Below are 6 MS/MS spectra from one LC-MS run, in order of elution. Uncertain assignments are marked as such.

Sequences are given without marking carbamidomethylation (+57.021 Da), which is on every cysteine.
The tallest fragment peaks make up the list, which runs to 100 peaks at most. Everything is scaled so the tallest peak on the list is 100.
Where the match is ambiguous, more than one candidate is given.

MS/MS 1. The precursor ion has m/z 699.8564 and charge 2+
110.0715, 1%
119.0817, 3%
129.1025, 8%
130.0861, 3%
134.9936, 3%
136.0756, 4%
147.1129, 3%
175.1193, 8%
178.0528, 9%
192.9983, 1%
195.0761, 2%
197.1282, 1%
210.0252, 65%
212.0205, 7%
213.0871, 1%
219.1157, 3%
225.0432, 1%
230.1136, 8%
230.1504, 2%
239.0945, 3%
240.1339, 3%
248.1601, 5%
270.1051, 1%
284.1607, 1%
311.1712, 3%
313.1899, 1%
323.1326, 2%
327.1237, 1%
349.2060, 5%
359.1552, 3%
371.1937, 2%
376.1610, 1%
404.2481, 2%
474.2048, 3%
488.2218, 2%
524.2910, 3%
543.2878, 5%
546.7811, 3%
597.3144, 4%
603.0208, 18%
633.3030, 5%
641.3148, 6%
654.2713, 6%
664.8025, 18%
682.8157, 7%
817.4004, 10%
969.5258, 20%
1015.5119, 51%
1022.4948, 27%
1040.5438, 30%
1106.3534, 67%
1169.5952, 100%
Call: TQEAAEVTVVTTK and a sodium ion in place of a proton (+21.982 Da), position not fixed by the fragments - 90%
Protein: Glycosyltransferase subfamily 4-like N-terminal domain-containing protein (CHLRE_12g516550v5, A0A2K3D3T2)
Protein positions: 146-158
Species: Chlamydomonas reinhardtii
Precursor neutral mass: 1397.698 Da
Ions assigned: y11 = 1169.5952, y10 = 1040.5438, y9 = 969.5258, y1-H2O = 129.1025, b2 = 230.1136, y2 = 248.1601, y3 = 349.2060, y1 = 147.1129, b3 = 359.1552, y1-NH3 = 130.0861, y2-H2O = 230.1504, b2-NH3 = 213.0871

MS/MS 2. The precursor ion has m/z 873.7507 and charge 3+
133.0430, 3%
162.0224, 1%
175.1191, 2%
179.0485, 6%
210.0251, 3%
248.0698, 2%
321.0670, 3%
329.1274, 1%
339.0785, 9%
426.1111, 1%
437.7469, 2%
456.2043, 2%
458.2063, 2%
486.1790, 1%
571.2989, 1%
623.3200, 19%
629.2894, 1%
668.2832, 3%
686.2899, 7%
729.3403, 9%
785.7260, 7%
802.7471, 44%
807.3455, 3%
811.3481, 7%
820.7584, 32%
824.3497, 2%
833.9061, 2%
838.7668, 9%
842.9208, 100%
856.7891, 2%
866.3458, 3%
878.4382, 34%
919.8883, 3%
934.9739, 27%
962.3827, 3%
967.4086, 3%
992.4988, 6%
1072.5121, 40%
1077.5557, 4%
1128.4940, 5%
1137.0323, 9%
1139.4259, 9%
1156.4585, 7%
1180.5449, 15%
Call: VGTSECDLAPQVDNAADSGSAAAVRR via the M+2 peak - 90%
Share of listed intensity explained: 57%
Cleavages seen: 10 of 25
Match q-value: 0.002
Protein: Seipin (CHLRE_17g723850v5, A0A2K3CQH2)
Protein positions: 567-592
Species: Chlamydomonas reinhardtii
Precursor neutral mass: 2618.230 Da (M+2 peak)
Ions assigned: y17++ = 842.9208, y21++ = 1072.5121, y18++ = 878.4382, y19++ = 934.9739, y13++ = 623.3200, y23++ = 1180.5449, y22++ = 1137.0323, y20++ = 992.4988, imm(C(cam)) = 133.0430, y17-H2O++ = 833.9061, y1 = 175.1191, y9++ = 437.7469, b5-H2O = 456.2043

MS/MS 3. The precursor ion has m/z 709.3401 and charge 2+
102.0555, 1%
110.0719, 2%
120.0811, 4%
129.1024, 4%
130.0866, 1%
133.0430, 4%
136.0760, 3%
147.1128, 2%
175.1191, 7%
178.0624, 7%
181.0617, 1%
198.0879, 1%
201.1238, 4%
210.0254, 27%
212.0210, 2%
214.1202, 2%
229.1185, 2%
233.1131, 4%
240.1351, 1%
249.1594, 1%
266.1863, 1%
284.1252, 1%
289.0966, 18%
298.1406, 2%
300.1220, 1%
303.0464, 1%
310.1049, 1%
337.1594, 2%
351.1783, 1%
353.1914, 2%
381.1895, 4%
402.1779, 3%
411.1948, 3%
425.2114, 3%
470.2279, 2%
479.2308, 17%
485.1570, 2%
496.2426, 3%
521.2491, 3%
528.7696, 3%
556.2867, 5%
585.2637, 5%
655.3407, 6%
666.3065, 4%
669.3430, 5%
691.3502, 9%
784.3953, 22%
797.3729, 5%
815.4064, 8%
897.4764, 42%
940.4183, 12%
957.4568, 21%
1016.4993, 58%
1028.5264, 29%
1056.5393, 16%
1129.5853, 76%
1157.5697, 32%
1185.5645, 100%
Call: CQLGDRLNVEVD - 70%
Precursor neutral mass: 1416.666 Da
Ions assigned: b10 = 1185.5645, y10 = 1129.5853, y9 = 1016.4993, a10 = 1157.5697, b8 = 957.4568, b2 = 289.0966, b8++ = 479.2308, y10-H2O++ = 556.2867, y2 = 233.1131, a1 = 133.0430, int VE-CO = 201.1238, b9++ = 528.7696, b3 = 402.1779, b8-H2O++ = 470.2279, int VE = 229.1185, int NV = 214.1202, imm(E) = 102.0555

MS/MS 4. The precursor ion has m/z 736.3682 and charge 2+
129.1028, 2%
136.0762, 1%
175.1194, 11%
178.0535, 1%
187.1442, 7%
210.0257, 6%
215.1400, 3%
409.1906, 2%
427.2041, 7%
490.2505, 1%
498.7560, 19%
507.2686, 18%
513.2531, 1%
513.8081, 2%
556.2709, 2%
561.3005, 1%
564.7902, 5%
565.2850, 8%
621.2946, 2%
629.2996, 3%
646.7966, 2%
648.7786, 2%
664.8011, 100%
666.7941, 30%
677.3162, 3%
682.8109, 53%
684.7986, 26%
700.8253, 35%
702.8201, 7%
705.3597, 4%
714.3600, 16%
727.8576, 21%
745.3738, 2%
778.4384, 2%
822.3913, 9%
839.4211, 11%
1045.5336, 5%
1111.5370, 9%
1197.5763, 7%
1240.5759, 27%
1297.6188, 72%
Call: TLEDW(+31.99)LVRHDR - 90%
Precursor mass error: +0.2 ppm
Share of listed intensity explained: 38%
Cleavages seen: 4 of 10
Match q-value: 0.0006
Protein: Uncharacterized protein (CHLRE_09g398700v5, A0A2K3DCZ6)
Protein positions: 303-313
Species: Chlamydomonas reinhardtii
Precursor neutral mass: 1470.722 Da
Ions assigned: b10 = 1297.6188, y9-NH3 = 1240.5759, parent-NH3++ = 727.8576, y7-NH3++ = 498.7560, y7++ = 507.2686, y1 = 175.1194, y8-NH3 = 1111.5370, a2 = 187.1442, y3 = 427.2041, b8 = 1045.5336, b2 = 215.1400, y9++ = 629.2996, y6-NH3 = 778.4384, y8-NH3++ = 556.2709, y3-H2O = 409.1906

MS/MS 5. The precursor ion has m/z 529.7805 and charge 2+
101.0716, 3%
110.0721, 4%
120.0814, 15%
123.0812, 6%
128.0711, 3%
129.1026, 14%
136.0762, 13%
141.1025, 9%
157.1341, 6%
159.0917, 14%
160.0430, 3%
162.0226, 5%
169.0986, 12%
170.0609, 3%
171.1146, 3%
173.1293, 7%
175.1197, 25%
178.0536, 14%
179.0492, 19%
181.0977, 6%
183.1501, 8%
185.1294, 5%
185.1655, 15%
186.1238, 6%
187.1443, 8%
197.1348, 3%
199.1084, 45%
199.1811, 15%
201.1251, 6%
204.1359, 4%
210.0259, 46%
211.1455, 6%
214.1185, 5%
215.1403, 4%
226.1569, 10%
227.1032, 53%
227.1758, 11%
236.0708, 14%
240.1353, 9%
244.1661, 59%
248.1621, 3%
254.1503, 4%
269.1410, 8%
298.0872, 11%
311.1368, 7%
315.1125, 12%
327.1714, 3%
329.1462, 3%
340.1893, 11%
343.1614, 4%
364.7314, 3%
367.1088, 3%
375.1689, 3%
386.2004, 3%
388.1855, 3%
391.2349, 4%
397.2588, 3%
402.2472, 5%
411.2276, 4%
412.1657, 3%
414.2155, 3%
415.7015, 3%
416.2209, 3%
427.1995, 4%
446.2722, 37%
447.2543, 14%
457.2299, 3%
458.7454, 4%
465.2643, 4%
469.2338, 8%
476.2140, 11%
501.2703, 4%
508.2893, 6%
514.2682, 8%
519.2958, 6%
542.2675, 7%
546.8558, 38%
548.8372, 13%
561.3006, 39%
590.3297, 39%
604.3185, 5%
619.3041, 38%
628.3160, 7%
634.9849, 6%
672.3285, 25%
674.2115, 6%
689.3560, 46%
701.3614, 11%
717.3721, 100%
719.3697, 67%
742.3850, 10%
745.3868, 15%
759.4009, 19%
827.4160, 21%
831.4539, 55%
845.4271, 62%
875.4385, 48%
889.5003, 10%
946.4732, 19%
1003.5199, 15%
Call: (+26.02)-EAIEAAGFPK - 85%
Precursor mass error: +1.9 ppm
Share of listed intensity explained: 24%
Cleavages seen: 6 of 9
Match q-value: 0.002
Protein: Mitochondrial substrate carrier protein (CHLRE_16g672650v5, A0A2K3CVN0)
Protein positions: 169-178
Species: Chlamydomonas reinhardtii
Precursor neutral mass: 1057.546 Da
Ions assigned: y7 = 719.3697, y2 = 244.1661, b2 = 227.1032, a2 = 199.1084, y6 = 590.3297, imm(F) = 120.0814, y1-H2O = 129.1026, y7-H2O = 701.3614, b3 = 340.1893, y2-H2O = 226.1569, b4 = 469.2338, y5 = 519.2958, y3 = 391.2349, a1 = 128.0711, int EAAG = 329.1462

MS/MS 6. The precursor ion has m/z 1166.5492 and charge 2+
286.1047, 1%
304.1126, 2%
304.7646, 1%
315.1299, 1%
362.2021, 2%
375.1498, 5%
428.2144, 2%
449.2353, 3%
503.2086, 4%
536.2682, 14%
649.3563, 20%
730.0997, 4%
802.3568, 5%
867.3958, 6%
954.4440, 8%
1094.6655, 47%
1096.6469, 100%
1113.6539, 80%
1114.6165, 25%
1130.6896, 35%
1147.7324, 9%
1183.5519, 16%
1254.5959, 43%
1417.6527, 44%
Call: STDAQLDALYAASASW(+31.99)LSSSQK - 85%
Precursor mass error: -1.2 ppm
Share of listed intensity explained: 36%
Cleavages seen: 12 of 21
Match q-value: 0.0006
Protein: Uncharacterized protein (CHLRE_09g405500v5, A0A2K3DF70)
Protein positions: 76-97
Species: Chlamydomonas reinhardtii
Precursor neutral mass: 2331.084 Da
Ions assigned: y13 = 1417.6527, y12 = 1254.5959, y6 = 649.3563, y11 = 1183.5519, y5 = 536.2682, y8 = 954.4440, b8 = 802.3568, b4 = 375.1498, b5 = 503.2086, y4 = 449.2353, int DAQL = 428.2144, b3 = 304.1126, y3 = 362.2021, int DAQ = 315.1299, b3-H2O = 286.1047

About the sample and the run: Species of origin: Chlamydomonas reinhardtii. Lipid droplets were isolated from nitrogen-starved Chlamydomonas reinhardtii wild type and two abhd1 insertional knockout mutants. Label-free proteomics compares the LD protein composition between the mutants and wild type, with three replicates each. Lipid droplets isolated by sucrose gradient flotation from French-press lysed N-starved cells, detergent and salt washed, trypsin digested, nanoLC-MS/MS on Q Exactive HF, label-free. Proteins were digested with trypsin. Spectra were acquired on Q Exactive HF.